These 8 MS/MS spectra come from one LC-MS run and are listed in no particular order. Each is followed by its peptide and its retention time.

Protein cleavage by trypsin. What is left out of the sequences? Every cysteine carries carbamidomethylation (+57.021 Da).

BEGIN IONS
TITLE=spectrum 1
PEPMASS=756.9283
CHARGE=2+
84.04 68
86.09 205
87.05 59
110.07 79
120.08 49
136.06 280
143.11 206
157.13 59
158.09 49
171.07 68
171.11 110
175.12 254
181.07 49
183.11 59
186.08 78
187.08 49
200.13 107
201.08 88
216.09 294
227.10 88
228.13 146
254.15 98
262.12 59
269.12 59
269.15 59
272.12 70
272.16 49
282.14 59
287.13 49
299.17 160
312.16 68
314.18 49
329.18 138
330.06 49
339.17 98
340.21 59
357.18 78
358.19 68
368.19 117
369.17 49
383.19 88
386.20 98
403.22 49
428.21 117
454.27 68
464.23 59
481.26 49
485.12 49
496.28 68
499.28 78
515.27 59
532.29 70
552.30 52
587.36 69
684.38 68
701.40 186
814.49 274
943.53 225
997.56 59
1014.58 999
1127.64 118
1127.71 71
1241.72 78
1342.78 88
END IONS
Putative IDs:
  AVTNIAELNALVER (0.99)
Assignments:
y_1-NH3: 158.09
b_2: 171.11
y_1: 175.12
internal NI: 228.13
b_3-H2O: 254.15
b_3: 272.16
y_2-NH3: 287.13
internal IAE: 314.18
internal ELN-H2O: 339.17
internal ELN: 357.18
b_4-H2O: 368.19
b_4-NH3: 369.17
b_4: 386.20
y_3: 403.22
b_5-H2O: 481.26
b_5: 499.28
b_6-H2O: 552.30
y_5: 587.36
y_6-NH3: 684.38
y_6: 701.40
y_7: 814.49
y_8: 943.53
b_10: 997.56
y_9: 1014.58
y_10: 1127.64
y_11: 1241.72
y_12: 1342.78
RT: 50.6 min

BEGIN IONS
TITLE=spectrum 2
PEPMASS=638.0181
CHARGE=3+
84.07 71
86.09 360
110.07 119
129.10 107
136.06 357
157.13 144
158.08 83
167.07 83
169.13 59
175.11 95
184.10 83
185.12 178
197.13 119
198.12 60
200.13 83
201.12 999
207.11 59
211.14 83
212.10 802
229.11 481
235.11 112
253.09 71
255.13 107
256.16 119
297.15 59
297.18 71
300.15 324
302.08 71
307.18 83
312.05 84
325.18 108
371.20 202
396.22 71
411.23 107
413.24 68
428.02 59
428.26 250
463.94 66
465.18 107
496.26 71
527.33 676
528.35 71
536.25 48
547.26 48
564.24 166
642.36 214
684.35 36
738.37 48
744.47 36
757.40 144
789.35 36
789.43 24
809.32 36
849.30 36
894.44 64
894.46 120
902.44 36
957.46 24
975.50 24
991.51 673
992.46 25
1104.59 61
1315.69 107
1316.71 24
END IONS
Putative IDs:
  DIALAIPNIPHDDVPVGR (0.99)
Assignments:
a_2: 201.12
b_2: 229.11
b_3: 300.15
internal IPN: 325.18
internal AIPN: 396.22
y_4-NH3: 411.23
b_4: 413.24
y_4: 428.26
internal PHDD: 465.18
y_9++: 496.26
y_5: 527.33
internal PHDDV: 564.24
y_6: 642.36
b_13-H2O++: 684.35
y_7: 757.40
y_8: 894.44
y_9: 991.51
y_10: 1104.59
y_12: 1315.69
y_12 iso1: 1316.71
RT: 52.1 min

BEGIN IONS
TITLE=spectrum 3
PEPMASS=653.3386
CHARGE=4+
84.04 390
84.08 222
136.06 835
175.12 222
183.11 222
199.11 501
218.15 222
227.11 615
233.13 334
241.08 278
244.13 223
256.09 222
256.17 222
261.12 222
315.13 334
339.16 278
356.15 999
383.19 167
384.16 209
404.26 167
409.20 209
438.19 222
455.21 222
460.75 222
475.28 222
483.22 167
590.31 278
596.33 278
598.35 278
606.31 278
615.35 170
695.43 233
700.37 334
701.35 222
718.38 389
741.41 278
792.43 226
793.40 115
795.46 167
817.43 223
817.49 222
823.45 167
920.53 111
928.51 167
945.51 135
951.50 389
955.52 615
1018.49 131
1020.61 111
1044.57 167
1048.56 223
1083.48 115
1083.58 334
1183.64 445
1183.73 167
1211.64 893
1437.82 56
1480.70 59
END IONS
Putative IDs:
  YPVVRPQDQQPEEVQVQDASVAK (0.99)
Assignments:
immonium E-H2O: 84.04
immonium K-NH3: 84.08
y_2: 218.15
a_2: 233.13
b_2: 261.12
internal QDA: 315.13
internal PEE: 356.15
y_4: 404.26
internal PEEV: 455.21
y_5: 475.28
internal QQPE: 483.22
y_6: 590.31
b_5-NH3: 598.35
b_10++: 606.31
b_5: 615.35
y_13++: 700.37
y_7-NH3: 701.35
y_7: 718.38
y_8: 817.43
b_7-NH3: 823.45
y_9: 945.51
b_8: 955.52
y_10: 1044.57
b_9: 1083.58
a_10: 1183.64
b_10: 1211.64
RT: 34.3 min

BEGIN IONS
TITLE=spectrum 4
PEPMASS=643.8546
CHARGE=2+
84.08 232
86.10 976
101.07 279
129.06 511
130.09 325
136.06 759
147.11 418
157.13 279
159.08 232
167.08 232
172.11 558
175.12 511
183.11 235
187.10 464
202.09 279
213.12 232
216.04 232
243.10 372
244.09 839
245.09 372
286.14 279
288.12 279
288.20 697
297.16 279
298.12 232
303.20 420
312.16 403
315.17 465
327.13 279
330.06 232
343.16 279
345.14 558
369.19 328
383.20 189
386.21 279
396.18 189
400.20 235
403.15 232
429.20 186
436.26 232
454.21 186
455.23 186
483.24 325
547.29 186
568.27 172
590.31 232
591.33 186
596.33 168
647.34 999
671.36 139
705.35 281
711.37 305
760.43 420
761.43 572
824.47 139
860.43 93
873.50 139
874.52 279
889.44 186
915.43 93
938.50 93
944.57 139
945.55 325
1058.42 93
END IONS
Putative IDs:
  GADVALIGTADGVK (0.99)
Assignments:
immonium K-NH3: 84.08
immonium L/I: 86.10
a_2: 101.07
b_2: 129.06
y_1: 147.11
b_3: 244.09
internal ADV: 286.14
internal TAD: 288.12
y_3: 303.20
y_7-H2O++: 315.17
b_4: 343.16
internal GTAD: 345.14
b_5-H2O: 396.18
y_6: 590.31
y_7: 647.34
y_8: 760.43
y_9: 873.50
y_10: 944.57
RT: 37.2 min

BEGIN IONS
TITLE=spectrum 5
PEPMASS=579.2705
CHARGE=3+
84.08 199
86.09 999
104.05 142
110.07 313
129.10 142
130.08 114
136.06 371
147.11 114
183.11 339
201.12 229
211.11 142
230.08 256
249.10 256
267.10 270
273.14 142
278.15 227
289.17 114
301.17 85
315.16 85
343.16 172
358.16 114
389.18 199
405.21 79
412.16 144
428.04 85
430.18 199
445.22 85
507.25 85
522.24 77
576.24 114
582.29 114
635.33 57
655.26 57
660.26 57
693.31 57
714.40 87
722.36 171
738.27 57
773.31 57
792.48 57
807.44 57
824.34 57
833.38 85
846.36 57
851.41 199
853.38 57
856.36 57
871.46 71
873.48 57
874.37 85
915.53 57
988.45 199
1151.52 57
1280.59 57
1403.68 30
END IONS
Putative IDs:
  LNDIEYHESIDEMK (0.99)
Assignments:
immonium L/I: 86.09
immonium M: 104.05
immonium H: 110.07
y_1-NH3: 130.08
y_1: 147.11
b_2-NH3: 211.11
internal ND: 230.08
y_2: 278.15
a_3: 315.16
b_3: 343.16
y_3-H2O: 389.18
internal EYH-H2O: 412.16
internal EYH: 430.18
y_4: 522.24
y_9++: 576.24
y_5: 635.33
y_6: 722.36
y_7-H2O: 833.38
y_7: 851.41
y_8: 988.45
y_9: 1151.52
y_10: 1280.59
RT: 34.7 min

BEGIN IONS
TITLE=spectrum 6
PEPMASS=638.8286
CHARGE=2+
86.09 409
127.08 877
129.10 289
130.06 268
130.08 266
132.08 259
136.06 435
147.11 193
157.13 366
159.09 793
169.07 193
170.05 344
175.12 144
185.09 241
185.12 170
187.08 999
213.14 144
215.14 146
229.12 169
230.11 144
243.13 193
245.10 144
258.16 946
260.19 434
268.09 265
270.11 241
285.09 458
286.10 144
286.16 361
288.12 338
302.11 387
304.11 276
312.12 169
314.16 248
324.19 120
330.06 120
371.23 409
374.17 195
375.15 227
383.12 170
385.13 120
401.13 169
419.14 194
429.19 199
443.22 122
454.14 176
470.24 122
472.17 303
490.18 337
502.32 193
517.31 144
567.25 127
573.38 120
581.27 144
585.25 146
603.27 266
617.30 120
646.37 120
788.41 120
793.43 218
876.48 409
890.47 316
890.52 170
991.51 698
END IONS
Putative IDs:
  VWDSTDALELK (0.99)
Assignments:
immonium L/I: 86.09
y_1-NH3: 130.08
y_1: 147.11
immonium W: 159.09
a_2: 258.16
y_2: 260.19
internal TDA-H2O: 270.11
b_2: 286.16
internal TDA: 288.12
y_3-H2O: 371.23
internal DSTD: 419.14
y_4: 502.32
y_5: 573.38
y_8: 876.48
y_9: 991.51
RT: 43.6 min

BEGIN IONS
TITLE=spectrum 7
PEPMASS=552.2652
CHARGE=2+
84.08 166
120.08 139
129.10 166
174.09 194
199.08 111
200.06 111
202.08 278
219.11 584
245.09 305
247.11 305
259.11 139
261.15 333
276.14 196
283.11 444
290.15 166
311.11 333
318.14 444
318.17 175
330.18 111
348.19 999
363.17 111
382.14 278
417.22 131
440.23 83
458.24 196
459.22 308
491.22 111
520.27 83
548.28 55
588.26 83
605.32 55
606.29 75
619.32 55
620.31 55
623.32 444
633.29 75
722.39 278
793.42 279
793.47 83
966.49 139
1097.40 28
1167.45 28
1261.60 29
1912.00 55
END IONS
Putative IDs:
  M(ox)YAVFQSGGK (0.99)
Assignments:
immonium K-NH3: 84.08
immonium F: 120.08
internal SGG: 202.08
b_2-CH4SO: 247.11
y_3: 261.15
a_2: 283.11
b_2: 311.11
y_4-H2O: 330.18
y_4: 348.19
internal FQS: 363.17
b_3: 382.14
b_4-CH4SO: 417.22
y_5-H2O: 458.24
y_5-NH3: 459.22
precursor-CH4SO++: 520.27
y_6-H2O: 605.32
y_6-NH3: 606.29
y_6: 623.32
y_7: 722.39
y_8: 793.42
RT: 29.1 min

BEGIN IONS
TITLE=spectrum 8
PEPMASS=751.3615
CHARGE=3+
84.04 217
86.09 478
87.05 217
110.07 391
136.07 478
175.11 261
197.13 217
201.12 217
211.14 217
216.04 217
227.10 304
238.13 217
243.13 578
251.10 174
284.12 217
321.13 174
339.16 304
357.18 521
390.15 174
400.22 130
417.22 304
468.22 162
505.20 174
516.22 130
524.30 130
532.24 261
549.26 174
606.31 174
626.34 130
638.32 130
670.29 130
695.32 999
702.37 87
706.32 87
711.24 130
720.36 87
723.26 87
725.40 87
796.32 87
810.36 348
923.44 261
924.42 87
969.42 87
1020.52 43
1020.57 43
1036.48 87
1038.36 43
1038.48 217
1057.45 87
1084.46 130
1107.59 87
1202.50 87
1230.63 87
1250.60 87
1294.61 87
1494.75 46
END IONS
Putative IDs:
  LENLQAVGPEYDLDYDQNR (0.99)
Assignments:
immonium L/I: 86.09
y_1: 175.11
internal PE: 227.10
b_2: 243.13
b_3-H2O: 339.16
b_3: 357.18
y_3: 417.22
internal PEYD: 505.20
y_4: 532.24
y_5: 695.32
y_6: 810.36
y_7: 923.44
y_8: 1038.48
RT: 46.2 min